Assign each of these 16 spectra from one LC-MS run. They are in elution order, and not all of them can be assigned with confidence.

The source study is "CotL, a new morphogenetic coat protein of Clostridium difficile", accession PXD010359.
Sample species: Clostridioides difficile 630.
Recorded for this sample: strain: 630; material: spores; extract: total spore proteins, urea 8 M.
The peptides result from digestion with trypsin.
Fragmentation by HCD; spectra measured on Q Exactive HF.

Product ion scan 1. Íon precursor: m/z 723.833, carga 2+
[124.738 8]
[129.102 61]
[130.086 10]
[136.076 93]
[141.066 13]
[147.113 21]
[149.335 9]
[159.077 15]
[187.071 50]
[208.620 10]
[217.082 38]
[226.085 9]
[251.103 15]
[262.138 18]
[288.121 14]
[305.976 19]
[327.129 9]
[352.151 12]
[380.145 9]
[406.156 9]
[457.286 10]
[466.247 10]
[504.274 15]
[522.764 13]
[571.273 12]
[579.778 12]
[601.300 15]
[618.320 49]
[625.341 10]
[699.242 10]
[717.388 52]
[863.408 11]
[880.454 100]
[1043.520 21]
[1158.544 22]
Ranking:
#1 ADTDYYVNNKDK picked at isotope +1 | 99%
Marked peaks:
y1 147.113
y2 262.138
y4 504.274
y5 618.320
y6 717.388
y7 880.454
y8 1043.520
y9 1158.544
y9(2+) 579.778
b2 187.071
b3 288.121
y1-H2O 129.102
y1-NH3 130.086
y5-NH3 601.300
a2 159.077
internal-DT 217.082
internal-TDY 380.145
Imm-Y 136.076

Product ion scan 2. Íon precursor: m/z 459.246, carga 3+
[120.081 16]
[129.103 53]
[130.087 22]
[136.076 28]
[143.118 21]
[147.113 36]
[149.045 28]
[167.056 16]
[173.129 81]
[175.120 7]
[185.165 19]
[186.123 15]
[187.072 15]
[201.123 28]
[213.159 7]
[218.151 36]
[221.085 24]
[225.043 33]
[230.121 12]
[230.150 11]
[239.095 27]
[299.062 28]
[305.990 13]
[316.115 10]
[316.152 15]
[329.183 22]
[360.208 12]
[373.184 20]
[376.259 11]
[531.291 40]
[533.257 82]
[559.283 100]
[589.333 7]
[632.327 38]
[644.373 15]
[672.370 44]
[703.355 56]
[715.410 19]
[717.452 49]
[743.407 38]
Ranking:
#1 RTDSVLAVGEEAK picked at isotope +1 | 99%
Marked peaks:
y1 147.113
y2 218.151
y5 533.257
y6 632.327
b3 373.184
b5 559.283
b6 672.370
b7 743.407
y1-H2O 129.103
y1-NH3 130.087
y2-NH3 201.123
y3-H2O 329.183
a5 531.291
a6 644.373
a7 715.410
internal-VL-CO 185.165
internal-GE 187.072
internal-VL 213.159
internal-GEE 316.115

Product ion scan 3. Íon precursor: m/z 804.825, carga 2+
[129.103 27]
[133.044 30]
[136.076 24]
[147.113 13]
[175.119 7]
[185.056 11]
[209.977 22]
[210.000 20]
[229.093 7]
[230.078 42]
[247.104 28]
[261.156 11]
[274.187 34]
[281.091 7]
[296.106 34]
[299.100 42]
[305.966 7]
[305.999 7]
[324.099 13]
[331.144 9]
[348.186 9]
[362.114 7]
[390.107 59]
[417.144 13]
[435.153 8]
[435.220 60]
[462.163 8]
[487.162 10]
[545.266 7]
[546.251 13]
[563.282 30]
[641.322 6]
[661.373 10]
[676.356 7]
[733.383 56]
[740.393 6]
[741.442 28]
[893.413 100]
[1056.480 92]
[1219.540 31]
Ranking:
#1 N[Deamidated]NC[Carbamidomethyl]YYC[Carbamidomethyl]GIQSSNK | 55%
#2 NN[Deamidated]C[Carbamidomethyl]YYC[Carbamidomethyl]GIQSSNK | 35%
Marked peaks (top candidate):
y1 147.113
y2 261.156
y3 348.186
y4 435.220
y5 563.282
y6 676.356
y7 733.383
y8 893.413
y9 1056.480
y10 1219.540
b2 230.078
b3 390.107
y1-H2O 129.103
y5-H2O 545.266
y5-NH3 546.251
a3 362.114
internal-C[Carbamidomethyl]Y-CO 296.106
internal-C[Carbamidomethyl]Y 324.099
internal-C[Carbamidomethyl]GI 331.144
internal-C[Carbamidomethyl]YY 487.162
Imm-C(cam) 133.044
Imm-Y 136.076

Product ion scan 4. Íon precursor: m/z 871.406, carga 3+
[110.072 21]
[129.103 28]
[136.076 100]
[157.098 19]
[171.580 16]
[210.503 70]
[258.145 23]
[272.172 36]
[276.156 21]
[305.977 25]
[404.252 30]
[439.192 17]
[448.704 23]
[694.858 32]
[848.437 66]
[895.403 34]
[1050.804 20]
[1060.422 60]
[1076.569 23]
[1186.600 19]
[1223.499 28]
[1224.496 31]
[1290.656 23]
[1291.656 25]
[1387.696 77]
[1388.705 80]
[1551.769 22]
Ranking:
#1 AGVHSGDSTTM[Oxidation]YPSQNISDEIKEK picked at isotope +2 | 90%
Marked peaks:
y2 276.156
y3 404.252
y7 848.437
y11 1290.656
y12 1387.696
b11 1060.422
b12 1223.499
y1-H2O 129.103
y2-H2O 258.145
y10-NH3 1186.600
b10-H2O 895.403
internal-GV 157.098
Imm-H 110.072
Imm-Y 136.076
b12 isotope 1224.496
y11 isotope 1291.656
y12 isotope 1388.705

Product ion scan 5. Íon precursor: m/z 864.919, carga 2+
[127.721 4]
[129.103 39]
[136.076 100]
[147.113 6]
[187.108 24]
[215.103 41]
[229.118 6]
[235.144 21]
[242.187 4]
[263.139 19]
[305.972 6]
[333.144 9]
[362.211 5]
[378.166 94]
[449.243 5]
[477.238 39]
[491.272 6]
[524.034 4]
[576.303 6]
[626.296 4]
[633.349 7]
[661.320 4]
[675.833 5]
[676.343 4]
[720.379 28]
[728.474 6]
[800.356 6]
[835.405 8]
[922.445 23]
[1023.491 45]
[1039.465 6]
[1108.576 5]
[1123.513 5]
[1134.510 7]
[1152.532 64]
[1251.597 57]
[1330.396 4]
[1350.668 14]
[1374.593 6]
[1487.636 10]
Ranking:
#1 DVYVVETSDSAAGMRK picked at isotope +1 | 99%
Marked peaks:
y1 147.113
y4 491.272
y6 633.349
y7 720.379
y8 835.405
y9 922.445
y10 1023.491
y11 1152.532
y12 1251.597
y12(2+) 626.296
y13 1350.668
y13(2+) 675.833
b2 215.103
b3 378.166
b4 477.238
b5 576.303
y1-H2O 129.103
y11-H2O 1134.510
a2 187.108
a4 449.243
internal-VE 229.118
internal-VY-CO 235.144
internal-VY 263.139
Imm-Y 136.076

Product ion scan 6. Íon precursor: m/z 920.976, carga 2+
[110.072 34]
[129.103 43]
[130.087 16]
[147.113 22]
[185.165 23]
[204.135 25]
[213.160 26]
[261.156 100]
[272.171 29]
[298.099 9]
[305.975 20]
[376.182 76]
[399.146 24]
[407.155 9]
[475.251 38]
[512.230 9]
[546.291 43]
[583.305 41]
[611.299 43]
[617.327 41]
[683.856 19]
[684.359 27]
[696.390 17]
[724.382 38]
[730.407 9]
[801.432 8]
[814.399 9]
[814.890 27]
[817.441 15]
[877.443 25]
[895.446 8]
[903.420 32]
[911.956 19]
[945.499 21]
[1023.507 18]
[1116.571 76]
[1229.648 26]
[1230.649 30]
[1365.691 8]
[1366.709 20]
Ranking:
#1 IVTC[Carbamidomethyl]HLGNGASIAAVDGGK picked at isotope +1 | 99%
Marked peaks:
y1 147.113
y2 204.135
y3 261.156
y4 376.182
y5 475.251
y6 546.291
y7 617.327
y8 730.407
y9 817.441
y11 945.499
y13 1116.571
y14 1229.648
y15 1366.709
y15(2+) 683.856
y17(2+) 814.399
b2 213.160
b5 611.299
b6 724.382
b8 895.446
b10 1023.507
b14 1365.691
y1-H2O 129.103
y1-NH3 130.087
b8-H2O 877.443
a2 185.165
a5 583.305
a6 696.390
parent-NH3(2+) 911.956
internal-C[Carbamidomethyl]H 298.099
internal-TC[Carbamidomethyl]H 399.146
internal-TC[Carbamidomethyl]HL 512.230
Imm-H 110.072
y15(2+) isotope 684.359
y14 isotope 1230.649

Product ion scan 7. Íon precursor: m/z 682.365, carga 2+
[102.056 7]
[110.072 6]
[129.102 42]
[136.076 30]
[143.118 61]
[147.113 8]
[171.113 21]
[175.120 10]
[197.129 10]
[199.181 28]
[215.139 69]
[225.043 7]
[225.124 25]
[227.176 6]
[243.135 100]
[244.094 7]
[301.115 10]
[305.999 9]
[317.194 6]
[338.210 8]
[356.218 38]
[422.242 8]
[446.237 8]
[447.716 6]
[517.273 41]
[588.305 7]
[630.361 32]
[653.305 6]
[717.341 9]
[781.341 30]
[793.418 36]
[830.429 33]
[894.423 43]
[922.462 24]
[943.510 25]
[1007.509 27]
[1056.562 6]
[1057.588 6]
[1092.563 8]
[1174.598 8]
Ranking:
#1 ELIILEDDM[Oxidation]KK picked at isotope +1 | 99%
Marked peaks:
y1 147.113
y3 422.242
y6 781.341
y7 894.423
y7(2+) 447.716
y8 1007.509
b2 243.135
b3 356.218
y1-H2O 129.102
y6-CH4SO 717.341
y7-CH4SO 830.429
y8-CH4SO 943.510
b2-H2O 225.124
b3-H2O 338.210
a1 102.056
a2 215.139
internal-LI-CO 199.181
internal-LI 227.176

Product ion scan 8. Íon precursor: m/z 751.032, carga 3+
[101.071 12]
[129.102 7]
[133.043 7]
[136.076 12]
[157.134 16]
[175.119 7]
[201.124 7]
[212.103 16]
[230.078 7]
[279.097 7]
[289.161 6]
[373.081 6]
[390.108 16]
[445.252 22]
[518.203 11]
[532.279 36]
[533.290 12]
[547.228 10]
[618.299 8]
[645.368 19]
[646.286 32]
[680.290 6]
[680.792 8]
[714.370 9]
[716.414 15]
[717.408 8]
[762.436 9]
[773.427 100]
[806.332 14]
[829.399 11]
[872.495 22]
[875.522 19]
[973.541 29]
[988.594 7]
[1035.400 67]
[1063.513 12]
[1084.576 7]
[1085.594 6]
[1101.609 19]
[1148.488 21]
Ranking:
#1 RC[Carbamidomethyl]ETVC[Carbamidomethyl]NDIQTVGALSGVNR picked at isotope +2 | 99%
Marked peaks:
y1 175.119
y2 289.161
y4 445.252
y5 532.279
y6 645.368
y8 773.427
y9 872.495
y10 973.541
y11 1101.609
b4 547.228
b6 806.332
b8 1035.400
b8(2+) 518.203
b9 1148.488
y11-NH3 1084.576
b11-H2O(2+) 680.290
b11-NH3(2+) 680.792
internal-TV 201.124
internal-ND 230.078
internal-C[Carbamidomethyl]ND 390.108
Imm-Q 101.071
Imm-C(cam) 133.043

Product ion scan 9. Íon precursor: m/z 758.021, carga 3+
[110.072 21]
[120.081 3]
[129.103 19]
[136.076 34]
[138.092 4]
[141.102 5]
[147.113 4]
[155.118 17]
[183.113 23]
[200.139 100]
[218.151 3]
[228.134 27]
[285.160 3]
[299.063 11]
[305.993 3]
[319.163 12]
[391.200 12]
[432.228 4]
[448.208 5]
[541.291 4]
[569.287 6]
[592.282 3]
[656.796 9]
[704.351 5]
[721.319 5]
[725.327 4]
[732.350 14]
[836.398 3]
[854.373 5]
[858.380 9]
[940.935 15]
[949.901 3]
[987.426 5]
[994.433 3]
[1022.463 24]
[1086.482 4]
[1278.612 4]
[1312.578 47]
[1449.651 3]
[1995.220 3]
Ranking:
#1 NLYGVQFHPEVEHC[Carbamidomethyl]LEGDK picked at isotope +1 | 99%
Marked peaks:
y1 147.113
y3 319.163
y4 448.208
y6 721.319
y7 858.380
y8 987.426
y9 1086.482
y11 1312.578
y11(2+) 656.796
y12 1449.651
y12(2+) 725.327
y16(2+) 940.935
y17(2+) 1022.463
b2 228.134
b3 391.200
y1-H2O 129.103
y14-NH3(2+) 854.373
a2 200.139
internal-GVQF 432.228
Imm-H 110.072
Imm-F 120.081
Imm-Y 136.076

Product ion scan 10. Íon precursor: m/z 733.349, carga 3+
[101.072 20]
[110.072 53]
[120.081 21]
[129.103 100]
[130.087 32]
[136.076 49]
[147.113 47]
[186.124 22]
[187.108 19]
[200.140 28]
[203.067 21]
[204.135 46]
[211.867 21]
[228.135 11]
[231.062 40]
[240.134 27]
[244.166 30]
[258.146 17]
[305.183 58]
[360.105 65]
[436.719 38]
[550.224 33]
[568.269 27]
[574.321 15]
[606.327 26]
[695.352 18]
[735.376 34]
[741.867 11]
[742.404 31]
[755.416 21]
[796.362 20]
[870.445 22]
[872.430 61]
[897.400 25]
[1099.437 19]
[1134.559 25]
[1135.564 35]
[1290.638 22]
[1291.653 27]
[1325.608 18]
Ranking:
#1 DDEVEKHMDIIHEMAVTGK picked at isotope +1 | 99%
Marked peaks:
y1 147.113
y2 204.135
y3 305.183
y6 606.327
y7 735.376
y8 872.430
y8(2+) 436.719
b2 231.062
b3 360.105
b9 1099.437
b9(2+) 550.224
b11 1325.608
b13(2+) 796.362
b15(2+) 897.400
y1-H2O 129.103
y1-NH3 130.087
y2-H2O 186.124
y2-NH3 187.108
a2 203.067
internal-EK-H2O 240.134
internal-EK 258.146
Imm-H 110.072

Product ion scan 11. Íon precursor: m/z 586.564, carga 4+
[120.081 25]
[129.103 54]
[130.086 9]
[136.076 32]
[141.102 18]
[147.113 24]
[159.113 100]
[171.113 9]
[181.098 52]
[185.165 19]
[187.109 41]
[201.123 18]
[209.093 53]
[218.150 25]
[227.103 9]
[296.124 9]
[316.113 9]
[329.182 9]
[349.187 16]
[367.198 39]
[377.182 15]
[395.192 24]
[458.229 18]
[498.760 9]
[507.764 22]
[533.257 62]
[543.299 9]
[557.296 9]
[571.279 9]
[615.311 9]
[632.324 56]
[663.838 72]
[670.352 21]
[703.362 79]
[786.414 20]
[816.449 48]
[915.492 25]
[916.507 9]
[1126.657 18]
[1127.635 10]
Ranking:
#1 EPSVVAIRDDSKEVLAVGEEAK picked at isotope +2 | 90%
Marked peaks:
y1 147.113
y2 218.150
y5 533.257
y6 632.324
y7 703.362
y8 816.449
y17(2+) 915.492
b2 227.103
y1-H2O 129.103
y1-NH3 130.086
y2-NH3 201.123
y3-H2O 329.182
y4-H2O 458.229
b2-H2O 209.093
b3-H2O 296.124
b4-H2O 395.192
internal-SV-CO 159.113
internal-VA 171.113
internal-SV 187.109
internal-GEE 316.113

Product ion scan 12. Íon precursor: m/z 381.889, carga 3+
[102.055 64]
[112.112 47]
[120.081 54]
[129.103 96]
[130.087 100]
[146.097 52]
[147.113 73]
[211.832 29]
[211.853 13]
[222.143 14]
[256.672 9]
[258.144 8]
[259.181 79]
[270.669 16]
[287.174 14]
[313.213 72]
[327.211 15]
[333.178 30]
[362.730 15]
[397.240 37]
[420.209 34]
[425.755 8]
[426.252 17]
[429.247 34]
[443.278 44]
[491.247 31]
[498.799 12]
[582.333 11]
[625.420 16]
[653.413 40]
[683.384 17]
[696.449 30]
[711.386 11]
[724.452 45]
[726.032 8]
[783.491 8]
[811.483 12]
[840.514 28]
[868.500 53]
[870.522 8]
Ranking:
#1 [Delta:H(2)C(2)]-FLRPLASGEK | 75%
Marked peaks:
y1 147.113
y3 333.178
y4 420.209
y5 491.247
y8(2+) 429.247
b2 287.174
b3 443.278
b3(2+) 222.143
b4(2+) 270.669
b5 653.413
b5(2+) 327.211
b6 724.452
b6(2+) 362.730
b7 811.483
b8 868.500
y1-H2O 129.103
y1-NH3 130.087
y2-H2O 258.144
b3-NH3 426.252
b7-H2O(2+) 397.240
b8-H2O(2+) 425.755
a1 146.097
a2 259.181
a5 625.420
a7 783.491
a8 840.514
Imm-E 102.055
Imm-F 120.081

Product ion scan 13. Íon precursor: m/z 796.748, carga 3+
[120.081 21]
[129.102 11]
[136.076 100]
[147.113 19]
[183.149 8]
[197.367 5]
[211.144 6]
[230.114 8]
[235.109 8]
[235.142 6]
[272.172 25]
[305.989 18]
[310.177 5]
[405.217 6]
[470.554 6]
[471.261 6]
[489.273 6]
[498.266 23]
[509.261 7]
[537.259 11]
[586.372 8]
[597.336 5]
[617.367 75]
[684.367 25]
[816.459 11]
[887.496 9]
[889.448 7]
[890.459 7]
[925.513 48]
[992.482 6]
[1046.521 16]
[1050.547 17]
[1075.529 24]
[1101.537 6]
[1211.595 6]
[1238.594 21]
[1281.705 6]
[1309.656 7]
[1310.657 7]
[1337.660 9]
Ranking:
#1 YMRPLIDEGYVYAAQPPLYK picked at isotope +1 | 90%
Marked peaks:
y1 147.113
y2 310.177
y5 617.367
y7 816.459
y8 887.496
y9 1050.547
b7 889.448
b9 1075.529
b10 1238.594
b11 1337.660
y1-H2O 129.102
a11 1309.656
internal-PL-CO 183.149
internal-PL 211.144
internal-YA 235.109
internal-VYAA 405.217
internal-PPLY 471.261
Imm-Y 136.076
a11 isotope 1310.657

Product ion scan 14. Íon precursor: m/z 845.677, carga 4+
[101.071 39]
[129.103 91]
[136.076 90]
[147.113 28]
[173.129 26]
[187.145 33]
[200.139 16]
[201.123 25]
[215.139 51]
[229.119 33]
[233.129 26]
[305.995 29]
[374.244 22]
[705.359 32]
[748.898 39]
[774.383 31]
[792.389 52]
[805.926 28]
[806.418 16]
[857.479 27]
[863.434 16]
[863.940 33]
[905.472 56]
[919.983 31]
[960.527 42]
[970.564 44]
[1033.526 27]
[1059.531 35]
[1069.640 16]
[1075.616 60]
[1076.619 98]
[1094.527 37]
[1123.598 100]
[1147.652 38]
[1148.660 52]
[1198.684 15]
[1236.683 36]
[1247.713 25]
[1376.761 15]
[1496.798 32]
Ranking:
#1 AKGYDGISIQQTNYIDNPYIYETLKDAGVK picked at isotope +2 | 50%
#2 AKGYDGISIQQTN[Deamidated]YIDNPYIYETLKDAGVK picked at isotope +1 | 30%
#3 AKGYDGISIQQ[Deamidated]TNYIDNPYIYETLKDAGVK picked at isotope +1 | 5%
Marked peaks (top candidate):
y1 147.113
y4 374.244
y9 960.527
y10 1123.598
y11 1236.683
y13 1496.798
y13(2+) 748.898
y14(2+) 805.926
y15(2+) 863.434
y16(2+) 919.983
b2 200.139
b7 705.359
b8 792.389
b9 905.472
b10 1033.526
y1-H2O 129.103
b8-H2O 774.383
internal-IS-CO 173.129
internal-TL-CO 187.145
internal-IS 201.123
internal-TL 215.139
internal-ID 229.119
Imm-Q 101.071
Imm-Y 136.076
y15(2+) isotope 863.940

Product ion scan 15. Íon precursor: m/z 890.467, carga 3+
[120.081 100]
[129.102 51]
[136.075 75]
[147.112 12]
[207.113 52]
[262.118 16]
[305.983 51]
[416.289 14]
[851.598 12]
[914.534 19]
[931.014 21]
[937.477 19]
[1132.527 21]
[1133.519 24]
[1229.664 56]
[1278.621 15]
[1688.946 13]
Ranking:
#1 KAYEGGFAIGAFN[Deamidated]ISDLEQLQGVLK | 40%
#2 KAYEGGFAIGAFNISDLEQLQGVLK picked at isotope +1 | 20%
Marked peaks (top candidate):
y1 147.112
y4 416.289
y8 914.534
y11 1229.664
b9 937.477
y1-H2O 129.102
internal-GGF 262.118
Imm-F 120.081
Imm-Y 136.075

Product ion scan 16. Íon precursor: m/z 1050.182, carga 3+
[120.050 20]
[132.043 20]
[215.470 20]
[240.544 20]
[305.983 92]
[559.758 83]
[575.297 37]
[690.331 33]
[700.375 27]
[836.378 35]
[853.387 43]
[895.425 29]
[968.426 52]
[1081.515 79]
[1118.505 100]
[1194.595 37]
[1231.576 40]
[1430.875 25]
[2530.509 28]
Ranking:
#1 QIHNVC[Carbamidomethyl]TPNALTTLNEFLIDYGDEELK picked at isotope +1 | 40%
#2 Q[Deamidated]IHNVC[Carbamidomethyl]TPNALTTLNEFLIDYGDEELK | 10%
#3 QIHN[Deamidated]VC[Carbamidomethyl]TPNALTTLNEFLIDYGDEELK | 5%
Marked peaks (top candidate):
y6 690.331
y8 968.426
y9 1081.515
y10 1194.595
b7 853.387
b5-NH3 575.297
b7-NH3 836.378
b10-NH3 1118.505
b10-NH3(2+) 559.758
b11-NH3 1231.576
b16-NH3(2+) 895.425